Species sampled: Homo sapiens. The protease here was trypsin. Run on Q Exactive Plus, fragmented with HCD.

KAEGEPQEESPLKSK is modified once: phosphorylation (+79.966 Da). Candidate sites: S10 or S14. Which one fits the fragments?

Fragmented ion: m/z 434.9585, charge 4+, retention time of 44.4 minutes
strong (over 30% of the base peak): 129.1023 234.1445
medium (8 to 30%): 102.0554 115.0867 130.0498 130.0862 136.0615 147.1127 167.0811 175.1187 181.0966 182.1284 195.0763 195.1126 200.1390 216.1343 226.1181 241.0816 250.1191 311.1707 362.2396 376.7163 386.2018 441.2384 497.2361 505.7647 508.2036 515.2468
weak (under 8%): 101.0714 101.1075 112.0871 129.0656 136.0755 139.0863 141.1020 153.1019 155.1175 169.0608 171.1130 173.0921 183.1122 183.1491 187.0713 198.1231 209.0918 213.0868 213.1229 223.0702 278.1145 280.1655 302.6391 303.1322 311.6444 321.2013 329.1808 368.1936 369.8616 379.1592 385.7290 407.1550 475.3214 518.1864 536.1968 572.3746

Position of the modification: S10. Written out: KAEGEPQEES(+79.97)PLKSK. When tested against y2+ at 234.1445, y3+ at 362.2396 and y5+ at 572.3746, the placement at S10 holds and the placement at S14 does not.

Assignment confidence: almost certain
Labelled peaks: Imm-Q (101.0714), a1+ (101.1075), Imm-E (102.0554), y1-H2O+ (129.1023), y1-NH3+ (130.0862), y1+ (147.1127), b2-H2O+ (182.1284), b2-NH3+ (183.1122), b2+ (200.1390), y2-H2O+ (216.1343), y2+ (234.1445), b3-H2O+ (311.1707), y6-H3PO4++ (321.2013), b3+ (329.1808), y3+ (362.2396), b4-H2O+ (368.1936), b4+ (386.2018), y4+ (475.3214), b5-H2O+ (497.2361), b5+ (515.2468), y5+ (572.3746)